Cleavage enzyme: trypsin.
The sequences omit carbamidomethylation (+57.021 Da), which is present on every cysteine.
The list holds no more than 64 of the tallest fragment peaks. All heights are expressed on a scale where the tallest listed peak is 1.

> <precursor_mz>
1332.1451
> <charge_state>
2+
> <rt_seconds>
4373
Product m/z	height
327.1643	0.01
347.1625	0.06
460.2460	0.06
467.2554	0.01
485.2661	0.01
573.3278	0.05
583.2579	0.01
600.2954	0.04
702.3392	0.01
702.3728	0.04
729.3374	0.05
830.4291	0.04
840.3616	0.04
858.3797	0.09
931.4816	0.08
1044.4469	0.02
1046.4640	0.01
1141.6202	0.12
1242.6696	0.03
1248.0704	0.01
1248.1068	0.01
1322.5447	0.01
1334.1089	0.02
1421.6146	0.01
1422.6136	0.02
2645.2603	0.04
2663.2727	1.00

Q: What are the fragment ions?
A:
347.1625: y3
460.2460: y4
467.2554: b5-H2O
485.2661: b5
573.3278: y5
583.2579: b6-NH3
600.2954: b6
702.3728: y6
729.3374: b7
830.4291: y7
840.3616: b8-H2O
858.3797: b8
931.4816: y8
1044.4469: b10
1141.6202: y10
1242.6696: y11
1322.5447: b12
1421.6146: b13
1422.6136: b13 iso1

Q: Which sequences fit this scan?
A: AVNSLDEEGEYDVTPITQEIIDGR, probability 90%

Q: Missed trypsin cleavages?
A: No, none.

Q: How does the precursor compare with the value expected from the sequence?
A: m/z calculated: 1332.1378. Resulting error: +5.5 ppm.